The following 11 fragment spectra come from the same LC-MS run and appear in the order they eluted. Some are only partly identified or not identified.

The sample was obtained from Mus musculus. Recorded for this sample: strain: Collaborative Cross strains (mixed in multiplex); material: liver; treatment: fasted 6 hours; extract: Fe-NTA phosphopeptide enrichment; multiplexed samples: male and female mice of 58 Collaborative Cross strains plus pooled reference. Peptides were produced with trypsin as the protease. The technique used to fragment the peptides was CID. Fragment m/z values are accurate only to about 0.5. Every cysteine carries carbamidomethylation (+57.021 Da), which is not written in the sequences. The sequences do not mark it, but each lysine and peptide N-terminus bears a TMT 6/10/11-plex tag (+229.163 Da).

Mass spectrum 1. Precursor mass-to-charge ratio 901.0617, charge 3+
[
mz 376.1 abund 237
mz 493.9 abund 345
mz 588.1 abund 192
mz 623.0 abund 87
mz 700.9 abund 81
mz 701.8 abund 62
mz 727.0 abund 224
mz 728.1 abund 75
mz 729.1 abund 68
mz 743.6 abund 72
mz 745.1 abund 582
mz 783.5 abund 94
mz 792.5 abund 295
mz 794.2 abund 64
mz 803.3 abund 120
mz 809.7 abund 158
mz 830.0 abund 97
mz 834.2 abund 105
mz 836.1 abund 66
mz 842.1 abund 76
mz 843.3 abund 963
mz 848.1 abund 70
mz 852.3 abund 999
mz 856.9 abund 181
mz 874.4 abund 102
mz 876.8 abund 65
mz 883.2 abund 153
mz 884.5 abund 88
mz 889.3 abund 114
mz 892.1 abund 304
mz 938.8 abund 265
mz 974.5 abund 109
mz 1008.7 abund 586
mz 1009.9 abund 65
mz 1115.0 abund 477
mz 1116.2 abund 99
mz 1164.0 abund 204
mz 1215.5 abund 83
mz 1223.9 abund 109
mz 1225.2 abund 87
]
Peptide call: HFKDEEEDEEEAS(+79.97)PDGSGR [0.99]
Mods: phosphorylation on S13; Formula: C103[13C]8H168N27[15N]2O47P; Bond coverage: 7 of 18; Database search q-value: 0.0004; Source protein: Zinc finger and BTB domain-containing protein 7A (Zbtb7a, O88939); Precursor neutral mass: 2700.163 Da; Order not fixed by the main ion series: H1-E5, E7-E10, A12-S13, P14-D15, G16-G18
Annotated peaks: 376.1 [y4], 588.1 [y6], 794.2 [y14++], 623.0 [b6++], 874.4 [b10++], 938.8 [b11++], 1164.0 [b15++], 843.3 [b18+++], 1008.7 [b13-H3PO4++], 743.6 [b15-H3PO4+++], 1215.5 [b18-H3PO4++], 493.9 [b4++ or y10-H3PO4++], 745.1 [b8++ or y14-H3PO4++], 809.7 [b9++ or y15-H3PO4++]

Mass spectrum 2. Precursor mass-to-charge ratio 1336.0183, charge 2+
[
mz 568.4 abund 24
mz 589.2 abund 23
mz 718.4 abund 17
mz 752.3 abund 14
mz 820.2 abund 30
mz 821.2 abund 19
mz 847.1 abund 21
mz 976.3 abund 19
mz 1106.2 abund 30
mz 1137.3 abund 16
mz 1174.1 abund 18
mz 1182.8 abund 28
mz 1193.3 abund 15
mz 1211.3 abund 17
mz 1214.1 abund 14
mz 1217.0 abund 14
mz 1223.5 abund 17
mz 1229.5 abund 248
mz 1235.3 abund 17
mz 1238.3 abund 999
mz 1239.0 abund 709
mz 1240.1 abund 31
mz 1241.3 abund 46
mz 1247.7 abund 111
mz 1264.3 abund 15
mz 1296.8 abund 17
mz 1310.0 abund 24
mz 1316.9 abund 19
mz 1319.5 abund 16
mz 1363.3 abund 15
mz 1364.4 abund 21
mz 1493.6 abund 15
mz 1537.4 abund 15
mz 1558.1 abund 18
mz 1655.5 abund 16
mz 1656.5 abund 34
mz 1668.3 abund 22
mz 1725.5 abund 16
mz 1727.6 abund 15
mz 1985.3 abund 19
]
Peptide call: AGPLGGS(+79.97)S(+79.97)YEEEEEEEGGGGGER [0.75]; else AGPLGGSS(+79.97)Y(+79.97)EEEEEEEGGGGGER [0.10]; else AGPLGGS(+79.97)SY(+79.97)EEEEEEEGGGGGER [0.05]
The peaks do not settle the modification site.
Source protein: Nectin-1 (Nectin1, Q9JKF6); Precursor neutral mass: 2670.022 Da
Annotated peaks, assuming the first: 589.2 [y7], 847.1 [y9], 568.4 [b4]

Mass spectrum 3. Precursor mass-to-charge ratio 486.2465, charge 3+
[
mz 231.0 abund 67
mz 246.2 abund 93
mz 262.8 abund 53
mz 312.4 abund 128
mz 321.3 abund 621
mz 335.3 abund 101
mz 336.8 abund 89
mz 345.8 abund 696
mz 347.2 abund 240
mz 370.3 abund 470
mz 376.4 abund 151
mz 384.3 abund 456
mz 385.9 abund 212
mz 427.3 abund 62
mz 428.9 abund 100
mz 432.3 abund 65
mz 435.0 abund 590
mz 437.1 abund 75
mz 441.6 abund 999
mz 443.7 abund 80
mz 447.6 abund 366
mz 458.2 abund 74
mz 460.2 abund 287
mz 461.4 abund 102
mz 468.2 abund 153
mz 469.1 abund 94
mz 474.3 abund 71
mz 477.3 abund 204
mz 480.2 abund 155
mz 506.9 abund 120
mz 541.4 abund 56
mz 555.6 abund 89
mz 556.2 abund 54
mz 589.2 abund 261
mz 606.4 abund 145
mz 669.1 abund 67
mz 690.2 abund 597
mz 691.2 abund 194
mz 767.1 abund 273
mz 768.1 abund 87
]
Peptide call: SSS(+79.97)PVTELTAR [0.75]; else SS(+79.97)SPVTELTAR [0.10]; else S(+79.97)SSPVTELTAR [0.10]
The peaks do not settle the modification site.
Source protein: Serine/arginine repetitive matrix protein 2 (Srrm2, Q8BTI8); Precursor neutral mass: 1455.718 Da
Annotated peaks, assuming the first: 246.2 [y2], 347.2 [y3], 460.2 [y4], 589.2 [y5], 690.2 [y6], 345.8 [y6++], 443.7 [y8++], 767.1 [b5], 384.3 [b5++], 435.0 [b6++], 555.6 [b8++], 606.4 [b9++], 336.8 [y6-H2O++], 669.1 [b5-H3PO4], 335.3 [b5-H3PO4++], 506.9 [b8-H3PO4++], 480.2 [p-H2O+++], 691.2 [y6 M+1], 768.1 [b5 M+1]

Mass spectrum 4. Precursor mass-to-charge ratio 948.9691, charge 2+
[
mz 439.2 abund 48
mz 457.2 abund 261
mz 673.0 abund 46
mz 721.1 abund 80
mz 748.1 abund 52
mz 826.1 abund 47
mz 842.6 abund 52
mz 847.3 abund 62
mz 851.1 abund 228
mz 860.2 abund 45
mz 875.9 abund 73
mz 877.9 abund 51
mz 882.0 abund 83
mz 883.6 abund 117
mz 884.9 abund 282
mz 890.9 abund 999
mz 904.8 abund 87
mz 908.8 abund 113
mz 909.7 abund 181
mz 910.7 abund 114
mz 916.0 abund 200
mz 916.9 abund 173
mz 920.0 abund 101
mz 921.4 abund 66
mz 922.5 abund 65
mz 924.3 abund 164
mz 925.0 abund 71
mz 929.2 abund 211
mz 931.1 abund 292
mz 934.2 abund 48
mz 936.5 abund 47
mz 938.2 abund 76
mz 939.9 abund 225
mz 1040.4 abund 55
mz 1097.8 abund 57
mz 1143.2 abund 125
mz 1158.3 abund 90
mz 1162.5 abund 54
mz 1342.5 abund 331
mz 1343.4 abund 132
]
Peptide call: ASS(+79.97)PSPLTVGTAESQR [0.70]; else AS(+79.97)SPSPLTVGTAESQR [0.10]; else ASSPS(+79.97)PLTVGTAESQR [0.10]
The peaks do not settle the modification site.
Source protein: mRNA-decapping enzyme 1A (Dcp1a, Q91YD3); Precursor neutral mass: 1895.924 Da
Annotated peaks, assuming the first: 847.3 [y8], 1158.3 [y11], 1342.5 [y13], 457.2 [b3-H3PO4], 921.4 [a7], 939.9 [p-H2O++], 1343.4 [y13 M+1]

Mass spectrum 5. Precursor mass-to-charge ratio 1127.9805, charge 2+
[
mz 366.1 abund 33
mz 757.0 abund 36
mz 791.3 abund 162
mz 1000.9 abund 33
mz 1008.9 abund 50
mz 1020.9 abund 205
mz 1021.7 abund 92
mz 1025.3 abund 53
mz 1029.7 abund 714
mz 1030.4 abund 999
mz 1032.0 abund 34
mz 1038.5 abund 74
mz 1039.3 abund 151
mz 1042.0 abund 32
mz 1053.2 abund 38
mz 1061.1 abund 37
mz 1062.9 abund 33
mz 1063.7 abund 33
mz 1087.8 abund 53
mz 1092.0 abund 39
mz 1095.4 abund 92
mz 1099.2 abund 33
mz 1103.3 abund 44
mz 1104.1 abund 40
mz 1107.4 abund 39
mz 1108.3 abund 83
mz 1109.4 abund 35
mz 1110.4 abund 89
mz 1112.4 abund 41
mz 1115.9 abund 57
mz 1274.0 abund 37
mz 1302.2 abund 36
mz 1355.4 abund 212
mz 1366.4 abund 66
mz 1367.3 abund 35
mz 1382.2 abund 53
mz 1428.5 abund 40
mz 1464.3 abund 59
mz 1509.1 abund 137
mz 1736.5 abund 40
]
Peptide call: GLLYDS(+79.97)S(+79.97)EEDEERPAR [0.55]
Precursor neutral mass: 2253.946 Da
Annotated peaks: 791.3 [b5], 1112.4 [y9-H2O], 1366.4 [y11-H3PO4], 1107.4 [b7-H2O], 1108.3 [b7-NH3], 1355.4 [a9], 1109.4 [b7-NH3 M+1], 1367.3 [y11-H3PO4 M+1]

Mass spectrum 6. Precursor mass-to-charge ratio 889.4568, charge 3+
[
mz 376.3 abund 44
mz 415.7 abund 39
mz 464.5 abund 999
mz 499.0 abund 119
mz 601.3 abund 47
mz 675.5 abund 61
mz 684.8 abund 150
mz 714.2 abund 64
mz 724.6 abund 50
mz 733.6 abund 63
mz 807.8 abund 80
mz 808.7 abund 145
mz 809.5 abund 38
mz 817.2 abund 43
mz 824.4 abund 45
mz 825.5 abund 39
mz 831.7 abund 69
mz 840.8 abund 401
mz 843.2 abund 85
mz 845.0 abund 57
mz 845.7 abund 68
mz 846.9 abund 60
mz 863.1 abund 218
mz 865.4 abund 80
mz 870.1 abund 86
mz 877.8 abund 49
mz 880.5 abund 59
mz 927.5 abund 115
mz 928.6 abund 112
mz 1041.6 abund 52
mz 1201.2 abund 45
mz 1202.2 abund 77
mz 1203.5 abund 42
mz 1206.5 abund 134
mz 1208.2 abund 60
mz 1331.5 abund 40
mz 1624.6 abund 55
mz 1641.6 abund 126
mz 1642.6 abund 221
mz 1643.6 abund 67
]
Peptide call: EELLENEDEQNS(+79.97)PPKK [0.99]
Mods: phosphorylation on S12; Formula: C103[13C]12H188N24[15N]3O42P; Bond coverage: 6 of 15; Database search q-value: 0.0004; Source protein: Sister chromatid cohesion protein PDS5 homolog B (Pds5b, Q4VA53); Precursor neutral mass: 2665.349 Da; Order not fixed by the main ion series: E1-L4, N6-D8, E9-S12, P14-K15
Annotated peaks: 376.3 [y1], 415.7 [y3++], 927.5 [y4], 464.5 [y4++], 714.2 [b4], 843.2 [b5], 1201.2 [b8], 499.0 [y5-H3PO4++], 684.8 [y8-H3PO4++], 863.1 [y11-H3PO4++], 1641.6 [b12-H3PO4], 870.1 [b12++ or b13-H3PO4++]

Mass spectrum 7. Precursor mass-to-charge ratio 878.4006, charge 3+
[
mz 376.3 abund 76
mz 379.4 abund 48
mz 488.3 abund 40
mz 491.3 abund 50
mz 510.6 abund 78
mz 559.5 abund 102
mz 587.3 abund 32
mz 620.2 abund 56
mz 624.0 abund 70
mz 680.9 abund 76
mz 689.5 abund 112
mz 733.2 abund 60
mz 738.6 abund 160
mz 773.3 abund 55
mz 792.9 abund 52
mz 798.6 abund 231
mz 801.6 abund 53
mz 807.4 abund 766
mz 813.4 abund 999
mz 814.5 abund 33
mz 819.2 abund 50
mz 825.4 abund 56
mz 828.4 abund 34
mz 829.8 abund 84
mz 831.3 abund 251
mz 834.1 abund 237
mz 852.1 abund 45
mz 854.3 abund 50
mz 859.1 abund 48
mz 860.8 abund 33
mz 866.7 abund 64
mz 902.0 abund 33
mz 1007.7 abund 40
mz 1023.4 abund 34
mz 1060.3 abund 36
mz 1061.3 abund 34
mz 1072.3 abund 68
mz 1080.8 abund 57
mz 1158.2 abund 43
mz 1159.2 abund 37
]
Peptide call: KTS(+79.97)FDENDS(+79.97)EELEDK [0.70]; else KT(+79.97)SFDENDS(+79.97)EELEDK [0.25]
The peaks do not settle the modification site.
Source protein: Eukaryotic translation initiation factor 5B (Eif5b, Q05D44); Precursor neutral mass: 2632.180 Da
Annotated peaks, assuming the first: 376.3 [y1], 491.3 [y2], 620.2 [y3], 587.3 [b1], 680.9 [b7++], 738.6 [b8++], 807.4 [y11-H2O++], 379.4 [b3-H3PO4++], 689.5 [b8-H3PO4++], 902.0 [b11-H3PO4++], 1080.8 [b14-H3PO4++], 559.5 [b5++ or a1]

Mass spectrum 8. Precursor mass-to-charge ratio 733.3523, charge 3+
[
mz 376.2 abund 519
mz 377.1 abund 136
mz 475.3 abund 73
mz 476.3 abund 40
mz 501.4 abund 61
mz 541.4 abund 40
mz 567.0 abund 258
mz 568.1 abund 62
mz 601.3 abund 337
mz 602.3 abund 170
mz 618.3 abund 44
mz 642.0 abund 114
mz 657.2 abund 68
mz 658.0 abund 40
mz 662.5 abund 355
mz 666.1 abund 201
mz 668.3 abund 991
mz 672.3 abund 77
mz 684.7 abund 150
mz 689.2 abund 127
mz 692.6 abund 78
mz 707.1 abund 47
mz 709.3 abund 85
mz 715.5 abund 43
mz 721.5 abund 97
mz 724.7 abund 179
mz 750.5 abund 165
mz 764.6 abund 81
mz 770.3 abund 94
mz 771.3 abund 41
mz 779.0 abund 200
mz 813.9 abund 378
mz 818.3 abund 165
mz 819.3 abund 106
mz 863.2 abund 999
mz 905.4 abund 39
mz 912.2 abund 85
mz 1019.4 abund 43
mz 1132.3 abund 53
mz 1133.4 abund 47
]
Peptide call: TASESISNLS(+79.97)EAGS(+79.97)VK [0.95]
Mods: phosphorylation on S10 and phosphorylation on S14; Formula: C80[13C]8H152N20[15N]2O38P2; Bond coverage: 10 of 15; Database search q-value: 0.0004; Source protein: CAP-Gly domain-containing linker protein 1 (Clip1, Q922J3); Precursor neutral mass: 2197.035 Da; Order not fixed by the main ion series: T1-E4, S5-I6, S10-E11
Annotated peaks: 376.2 [y1], 475.3 [y2], 770.3 [y5], 618.3 [b4], 818.3 [b6], 905.4 [b7], 1019.4 [b8], 1132.3 [b9], 567.0 [b9++], 750.5 [b12++], 779.0 [b13++], 912.2 [b15++], 672.3 [y5-H3PO4], 541.4 [y8-H3PO4++], 666.1 [b11-H3PO4++], 813.9 [b14-H3PO4++], 863.2 [b15-H3PO4++], 601.3 [y4-H3PO4 or b10-H3PO4++], 642.0 [y10-H3PO4++ or y3], 377.1 [y1 M+1], 771.3 [y5 M+1], 819.3 [b6 M+1], 1133.4 [b9 M+1]

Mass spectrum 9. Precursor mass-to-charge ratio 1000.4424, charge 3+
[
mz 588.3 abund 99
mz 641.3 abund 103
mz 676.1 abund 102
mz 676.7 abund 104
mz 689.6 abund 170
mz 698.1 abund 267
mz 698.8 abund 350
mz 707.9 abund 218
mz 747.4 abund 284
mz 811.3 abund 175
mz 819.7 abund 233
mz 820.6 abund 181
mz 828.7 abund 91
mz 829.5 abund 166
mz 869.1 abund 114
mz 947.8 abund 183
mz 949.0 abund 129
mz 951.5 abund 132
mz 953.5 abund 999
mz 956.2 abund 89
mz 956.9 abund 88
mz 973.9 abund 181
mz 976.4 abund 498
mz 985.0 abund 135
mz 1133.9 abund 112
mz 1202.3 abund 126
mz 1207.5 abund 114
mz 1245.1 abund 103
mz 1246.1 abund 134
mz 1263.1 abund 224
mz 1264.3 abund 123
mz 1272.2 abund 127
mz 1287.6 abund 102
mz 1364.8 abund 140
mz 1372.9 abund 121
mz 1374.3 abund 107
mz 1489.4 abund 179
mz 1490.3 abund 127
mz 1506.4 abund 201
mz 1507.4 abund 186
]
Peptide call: VTS(+79.97)FRDLIHDQDEEEEEEEGQR [0.60]; else VT(+79.97)SFRDLIHDQDEEEEEEEGQR [0.30]
The peaks do not settle the modification site.
Source protein: NSFL1 cofactor p47 (Nsfl1c, Q9CZ44); Precursor neutral mass: 2998.305 Da
Annotated peaks, assuming the first: 1263.1 [y10], 1506.4 [y12], 1202.3 [y19++], 869.1 [b12++], 698.8 [b10-H3PO4++], 819.7 [b12-H3PO4++], 689.6 [y11++ or b9++], 747.4 [b10++ or y6], 811.3 [y13++ or b11++], 1264.3 [y10 M+1], 1507.4 [y12 M+1]

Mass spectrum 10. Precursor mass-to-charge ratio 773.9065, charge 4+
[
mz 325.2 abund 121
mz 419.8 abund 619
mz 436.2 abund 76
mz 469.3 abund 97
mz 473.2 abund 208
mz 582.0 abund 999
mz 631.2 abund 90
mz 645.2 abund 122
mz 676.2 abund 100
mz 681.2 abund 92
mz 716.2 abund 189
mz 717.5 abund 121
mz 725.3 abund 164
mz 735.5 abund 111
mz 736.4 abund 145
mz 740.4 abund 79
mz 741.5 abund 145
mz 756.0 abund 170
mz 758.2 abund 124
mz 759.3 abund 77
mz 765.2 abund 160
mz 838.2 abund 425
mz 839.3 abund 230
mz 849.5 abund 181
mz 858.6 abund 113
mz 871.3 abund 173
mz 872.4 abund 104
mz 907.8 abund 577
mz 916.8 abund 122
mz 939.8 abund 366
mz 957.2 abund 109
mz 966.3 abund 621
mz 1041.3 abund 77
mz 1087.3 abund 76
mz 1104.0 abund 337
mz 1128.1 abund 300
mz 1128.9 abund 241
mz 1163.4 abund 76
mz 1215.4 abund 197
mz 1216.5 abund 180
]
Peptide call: LTQADISEQPAM(+15.99)TTVVPQVPTS(+79.97)PK [0.80]; else LTQADISEQPAM(+15.99)TTVVPQVPT(+79.97)SPK [0.05]
The peaks do not settle the modification site.
Source protein: Ras association (RalGDS/AF-6) and pleckstrin homology domains 1 (Raph1, F2Z3U3); Precursor neutral mass: 3091.597 Da
Annotated peaks, assuming the first: 473.2 [y2], 838.2 [y5], 419.8 [y5++], 469.3 [y6++], 631.2 [y9++], 939.8 [y15++], 758.2 [b5], 871.3 [b6], 436.2 [b6++], 1087.3 [b8], 1215.4 [b9], 916.8 [b15++], 966.3 [b16++], 1128.1 [b19++], 1163.4 [y9-H3PO4], 582.0 [y8++ or y9-H3PO4++], 759.3 [b5 M+1], 872.4 [b6 M+1], 1216.5 [b9 M+1]

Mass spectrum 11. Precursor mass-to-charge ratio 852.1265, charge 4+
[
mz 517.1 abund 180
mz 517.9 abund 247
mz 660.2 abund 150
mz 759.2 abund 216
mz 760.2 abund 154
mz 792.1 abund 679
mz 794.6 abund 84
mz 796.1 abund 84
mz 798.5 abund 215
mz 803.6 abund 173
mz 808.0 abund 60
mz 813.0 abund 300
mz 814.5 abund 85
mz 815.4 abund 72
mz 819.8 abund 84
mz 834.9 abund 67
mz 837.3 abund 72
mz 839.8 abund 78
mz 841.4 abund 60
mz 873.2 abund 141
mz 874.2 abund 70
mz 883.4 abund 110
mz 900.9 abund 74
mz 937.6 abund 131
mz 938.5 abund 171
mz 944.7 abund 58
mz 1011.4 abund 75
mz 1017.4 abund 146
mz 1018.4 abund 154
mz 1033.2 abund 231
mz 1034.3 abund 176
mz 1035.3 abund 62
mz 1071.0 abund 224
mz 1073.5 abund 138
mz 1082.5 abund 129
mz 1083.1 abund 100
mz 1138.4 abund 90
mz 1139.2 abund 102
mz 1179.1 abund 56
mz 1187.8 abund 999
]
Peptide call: TNTNVNCPIECFMPLDVQADRDDS(+79.97)RE [0.90]
Mods: phosphorylation on S24; Formula: C133[13C]4H219N39[15N]O53PS3; Bond coverage: 7 of 25; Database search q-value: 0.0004; Source protein: Fibronectin (Fn1, P11276); Precursor neutral mass: 3404.477 Da; Order not fixed by the main ion series: T1-N4, V5-N6, I9-E10, F12-M13, P14-E26
Annotated peaks: 798.5 [y13++], 937.6 [y15++], 1017.4 [y16++], 1138.4 [y18++], 792.1 [y19+++], 660.2 [b4], 873.2 [b6], 1033.2 [b7], 759.2 [b5 or y6-H3PO4], 1034.3 [b7 M+1]